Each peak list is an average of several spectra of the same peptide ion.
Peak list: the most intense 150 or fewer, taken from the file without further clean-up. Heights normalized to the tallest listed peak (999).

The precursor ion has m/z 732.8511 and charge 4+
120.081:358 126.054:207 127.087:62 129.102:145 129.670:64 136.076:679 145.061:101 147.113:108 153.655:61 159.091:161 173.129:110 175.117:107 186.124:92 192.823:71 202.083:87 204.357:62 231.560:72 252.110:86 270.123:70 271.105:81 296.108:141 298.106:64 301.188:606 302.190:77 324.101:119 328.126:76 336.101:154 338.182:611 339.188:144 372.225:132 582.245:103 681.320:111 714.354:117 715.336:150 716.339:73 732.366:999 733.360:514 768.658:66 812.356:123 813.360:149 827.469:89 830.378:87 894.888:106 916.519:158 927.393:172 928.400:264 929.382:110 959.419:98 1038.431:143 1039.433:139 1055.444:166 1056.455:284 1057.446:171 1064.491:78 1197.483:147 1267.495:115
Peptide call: QLKSDQSRLDSELKNMQDMVEDYR - 90%
Mods: none; Chemical formula: C120H198N36O45S2; Theoretical neutral mass: 2927.3753 Da; Cleavages seen: 7 of 23; Source protein: Keratin, type II cytoskeletal 1 (KRT1, P04264); Position in protein: 244-267; Protein's organism: Homo sapiens; Residues whose order the peaks leave open: Q1-M16, E21-D22
Peak identities: y1 (175.117), y2 (338.182), y4 (582.245), y5 (681.320), y6 (812.356), y7 (927.393), y8 (1055.444), y8-17 (1038.431), y15-17^2+ (928.400), immonium Y (136.076), y2 13C (339.188), y8-17 13C (1039.433)

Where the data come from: Organism: Homo sapiens. Fragmentation mode: HCD.